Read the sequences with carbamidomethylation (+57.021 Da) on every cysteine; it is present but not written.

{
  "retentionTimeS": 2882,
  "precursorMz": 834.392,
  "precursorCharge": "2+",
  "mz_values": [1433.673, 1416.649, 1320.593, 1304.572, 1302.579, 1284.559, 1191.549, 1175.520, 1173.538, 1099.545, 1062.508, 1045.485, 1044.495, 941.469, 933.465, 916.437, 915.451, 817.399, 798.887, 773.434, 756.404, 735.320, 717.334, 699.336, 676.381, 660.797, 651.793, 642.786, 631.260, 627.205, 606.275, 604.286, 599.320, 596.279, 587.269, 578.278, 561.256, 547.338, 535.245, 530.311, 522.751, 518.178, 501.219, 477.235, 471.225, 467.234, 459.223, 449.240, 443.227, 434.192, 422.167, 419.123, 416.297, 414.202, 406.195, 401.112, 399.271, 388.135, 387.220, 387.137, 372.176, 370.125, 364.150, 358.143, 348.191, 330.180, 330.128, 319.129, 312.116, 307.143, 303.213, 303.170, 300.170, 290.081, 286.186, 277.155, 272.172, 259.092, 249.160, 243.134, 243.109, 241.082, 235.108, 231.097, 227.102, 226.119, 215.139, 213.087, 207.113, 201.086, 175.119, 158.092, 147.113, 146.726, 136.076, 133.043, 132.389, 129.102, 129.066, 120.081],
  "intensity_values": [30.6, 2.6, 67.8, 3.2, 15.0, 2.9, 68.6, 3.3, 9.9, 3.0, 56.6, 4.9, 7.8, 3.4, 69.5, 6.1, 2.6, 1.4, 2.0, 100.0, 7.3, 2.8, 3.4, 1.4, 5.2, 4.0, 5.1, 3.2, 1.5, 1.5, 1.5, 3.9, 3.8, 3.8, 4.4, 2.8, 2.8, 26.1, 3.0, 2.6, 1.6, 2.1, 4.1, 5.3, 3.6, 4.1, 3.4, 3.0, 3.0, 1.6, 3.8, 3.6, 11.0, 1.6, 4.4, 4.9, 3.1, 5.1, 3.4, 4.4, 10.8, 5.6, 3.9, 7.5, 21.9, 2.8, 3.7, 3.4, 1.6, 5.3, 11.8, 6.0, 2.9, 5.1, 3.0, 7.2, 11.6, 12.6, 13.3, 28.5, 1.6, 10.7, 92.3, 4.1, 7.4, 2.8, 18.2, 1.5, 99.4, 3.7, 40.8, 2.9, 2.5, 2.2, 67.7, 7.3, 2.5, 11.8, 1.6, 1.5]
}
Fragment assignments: 133.043 is imm. C(cam) | 136.076 is imm. Y | 158.092 is y1-NH3 | 175.119 is y1 | 207.113 is a2 | 215.139 is LE-CO internal | 227.102 is PE internal | 231.097 is EE-CO internal | 235.108 is b2 | 241.082 is EE-H2O internal | 243.134 is LE internal | 249.160 is YL-CO internal | 259.092 is EE internal | 277.155 is YL internal | 286.186 is y2-NH3 | 290.081 is EC internal | 303.213 is y2 | 330.180 is b3-H2O | 348.191 is b3 | 358.143 is PEM internal | 370.125 is EEE-H2O internal | 372.176 is LEE internal | 387.220 is y6²⁺ | 388.135 is EEE internal | 399.271 is y3-NH3 | 401.112 is EEC-H2O internal | 406.195 is YLE internal | 416.297 is y3 | 419.123 is EEC internal | 449.240 is a4 | 459.223 is b4-H2O | 467.234 is y7²⁺ | 471.225 is PEML internal | 477.235 is b4 | 501.219 is LEEE internal | 518.178 is CPEM internal | 522.751 is y8-H2O²⁺ | 530.311 is y4-NH3 | 547.338 is y4 | 578.278 is a5 | 587.269 is y9-H2O²⁺ | 596.279 is y9²⁺ | 599.320 is PEMLK internal | 606.275 is b5 | 651.793 is y10-H2O²⁺ | 660.797 is y10²⁺ | 676.381 is y5 | 735.320 is b6 | 756.404 is y6-NH3 | 773.434 is y6 | 915.451 is y7-H2O | 916.437 is y7-NH3 | 933.465 is y7 | 1044.495 is y8-H2O | 1045.485 is y8-NH3 | 1062.508 is y8 | 1173.538 is y9-H2O | 1191.549 is y9 | 1302.579 is y10-H2O | 1320.593 is y10 | 1416.649 is y11-NH3 | 1433.673 is y11
Peptide: AYLEEECPEMLKR
How sure: very strong, 99%
Lower-ranked matches: none
Mods: only the fixed ones | Calculated mass: 1666.7695 Da | Share of listed intensity explained: 89% | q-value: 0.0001 | Protein's organism: Mus musculus | Measured neutral mass: 1666.769 Da | Order taken from the database: A1-Y2

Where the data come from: This sample is of Mus musculus origin. Sample details: material: prostate; treatment: untreated; time: 8 weeks. Digestion enzyme: trypsin. For these measurements the instrument was Q Exactive and fragmentation was done by HCD.